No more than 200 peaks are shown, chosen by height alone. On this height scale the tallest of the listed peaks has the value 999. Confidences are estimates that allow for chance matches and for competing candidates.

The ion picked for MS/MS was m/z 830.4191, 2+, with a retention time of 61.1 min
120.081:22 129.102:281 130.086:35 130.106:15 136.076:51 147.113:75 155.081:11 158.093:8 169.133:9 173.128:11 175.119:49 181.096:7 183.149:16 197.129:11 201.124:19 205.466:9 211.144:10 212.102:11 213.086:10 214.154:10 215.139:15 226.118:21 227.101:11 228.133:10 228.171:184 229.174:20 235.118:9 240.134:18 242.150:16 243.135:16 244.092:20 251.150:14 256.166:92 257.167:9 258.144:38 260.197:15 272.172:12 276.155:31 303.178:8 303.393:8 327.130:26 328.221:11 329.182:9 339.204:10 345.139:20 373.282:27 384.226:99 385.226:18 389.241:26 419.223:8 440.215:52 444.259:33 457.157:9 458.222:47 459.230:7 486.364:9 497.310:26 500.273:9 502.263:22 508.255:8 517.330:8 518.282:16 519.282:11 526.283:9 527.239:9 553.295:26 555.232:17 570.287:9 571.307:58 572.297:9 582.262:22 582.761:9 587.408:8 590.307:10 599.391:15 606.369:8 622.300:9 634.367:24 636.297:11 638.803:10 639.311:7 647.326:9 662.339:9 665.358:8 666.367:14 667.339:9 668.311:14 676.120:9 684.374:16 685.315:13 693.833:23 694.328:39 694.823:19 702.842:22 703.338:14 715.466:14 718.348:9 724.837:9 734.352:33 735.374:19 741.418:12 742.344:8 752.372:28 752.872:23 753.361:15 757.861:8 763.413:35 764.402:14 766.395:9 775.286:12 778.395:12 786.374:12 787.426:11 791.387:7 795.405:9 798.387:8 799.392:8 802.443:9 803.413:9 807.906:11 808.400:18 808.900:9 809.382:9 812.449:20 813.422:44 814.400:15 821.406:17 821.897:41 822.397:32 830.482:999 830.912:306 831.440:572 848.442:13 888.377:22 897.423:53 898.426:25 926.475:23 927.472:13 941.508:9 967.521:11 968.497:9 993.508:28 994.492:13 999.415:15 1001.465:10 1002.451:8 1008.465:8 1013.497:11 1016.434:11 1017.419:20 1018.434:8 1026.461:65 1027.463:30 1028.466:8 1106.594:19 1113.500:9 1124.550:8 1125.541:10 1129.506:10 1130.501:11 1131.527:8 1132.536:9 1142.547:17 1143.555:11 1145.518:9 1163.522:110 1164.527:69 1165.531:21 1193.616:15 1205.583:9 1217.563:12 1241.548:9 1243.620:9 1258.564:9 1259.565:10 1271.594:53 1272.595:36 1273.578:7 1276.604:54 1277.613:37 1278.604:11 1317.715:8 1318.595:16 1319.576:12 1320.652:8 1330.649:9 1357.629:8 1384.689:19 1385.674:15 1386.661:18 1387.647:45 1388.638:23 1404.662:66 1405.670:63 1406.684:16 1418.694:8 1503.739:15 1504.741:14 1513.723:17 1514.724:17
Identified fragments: y1 +K at 147.113; y2 +E at 276.155; y3 +L at 389.241; y4 +E at 518.282; y5 +E at 647.326; y6 +S at 734.352; y7 +Y at 897.423; y8 +E at 1026.461; y9 +H at 1163.522; y9++ at 582.262; y10 +L at 1276.604; y10++ at 638.803; y11 +Q at 1404.662; y11++ at 702.842; y12 +V at 1503.739; y12++ at 752.372; b2 +(+57.02)-VV at 256.166; b3 +Q at 384.226; b4 +L at 497.310; b5 +H at 634.367; b6 +E at 763.413; b7 +Y at 926.475; b8 +S at 1013.497; b9 +E at 1142.547; b10 +E at 1271.594; b10++ at 636.297; b11 +L at 1384.689; b12 +E at 1513.723; y1-NH3 at 130.086; y2-H2O at 258.144; y4-H2O at 500.273; y7-H2O++ at 440.215; y8-H2O at 1008.465; y9-H2O at 1145.518; y10-NH3 at 1259.565; y11-H2O at 1386.661; y11-NH3 at 1387.647; y11-H2O++ at 693.833; y11-NH3++ at 694.328; b9-H2O at 1124.550; b9-NH3 at 1125.541; a1 at 129.102; a2 at 228.171; a5 at 606.369; p-H2O++ at 821.406; p-NH3++ at 821.897; QL-CO internal at 214.154; EL-CO internal at 215.139; VQ internal at 228.133; QL internal at 242.150; EL internal at 243.135; LH internal at 251.150; QLHE internal at 508.255; Imm-Y at 136.076; a1 M+1 at 130.106; a2 M+1 at 229.174; b2 M+1 at 257.167; b3 M+1 at 385.226; y4 M+1 at 519.282; y9++ M+1 at 582.761; y11-NH3++ M+1 at 694.823; y11++ M+1 at 703.338; y12++ M+1 at 752.872; p-NH3++ M+1 at 822.397; y7 M+1 at 898.426; b7 M+1 at 927.472; y8 M+1 at 1027.463; y8 M+2 at 1028.466; b9 M+1 at 1143.555; y9 M+1 at 1164.527; y9 M+2 at 1165.531; b10 M+1 at 1272.595; y10 M+1 at 1277.613; y11-NH3 M+1 at 1388.638; y11 M+1 at 1405.670; y11 M+2 at 1406.684; y12 M+1 at 1504.741; b12 M+1 at 1514.724
Best hit: (+57.02)-VVQLHEYSEELEK
ID confidence: moderate
Measured neutral mass: 1658.824 Da

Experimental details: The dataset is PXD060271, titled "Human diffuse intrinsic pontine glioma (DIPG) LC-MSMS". This one is from Homo sapiens. Proteins were proteolysed with trypsin. Instrument = Q Exactive HF; fragmentation = HCD.